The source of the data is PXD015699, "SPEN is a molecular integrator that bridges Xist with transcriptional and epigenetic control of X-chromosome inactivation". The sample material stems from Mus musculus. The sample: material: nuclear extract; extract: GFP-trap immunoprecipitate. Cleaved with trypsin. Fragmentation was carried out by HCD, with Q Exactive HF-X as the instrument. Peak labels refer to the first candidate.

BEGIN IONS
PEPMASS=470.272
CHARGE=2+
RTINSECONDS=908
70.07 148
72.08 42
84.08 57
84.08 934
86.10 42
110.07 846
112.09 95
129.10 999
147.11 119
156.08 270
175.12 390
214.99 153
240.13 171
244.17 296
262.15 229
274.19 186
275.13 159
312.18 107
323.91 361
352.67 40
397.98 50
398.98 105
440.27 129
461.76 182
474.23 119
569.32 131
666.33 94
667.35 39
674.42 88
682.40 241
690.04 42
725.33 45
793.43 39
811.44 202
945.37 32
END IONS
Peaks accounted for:
y1: 175.12
y2: 312.18
y3: 440.27
y4: 569.32
y5: 682.40
y6: 811.44
y6-18: 793.43
b2-18: 240.13
prec-17^2+: 461.76
Imm-K-17: 84.08
Imm-L/I: 86.10
Imm-H: 110.07
Imm-R-17: 112.09
Likeliest peptide: KELEKHR - almost certain, 99%
Modified residues: none | Formula: C40H70N14O12 | Theoretical neutral mass: 938.5298 Da | Bond coverage: 6 of 6 | Protein match: Protein FAM133B (Fam133b, Q9CVI2) | Protein positions: 71-77 | Precursor neutral mass: 938.529 Da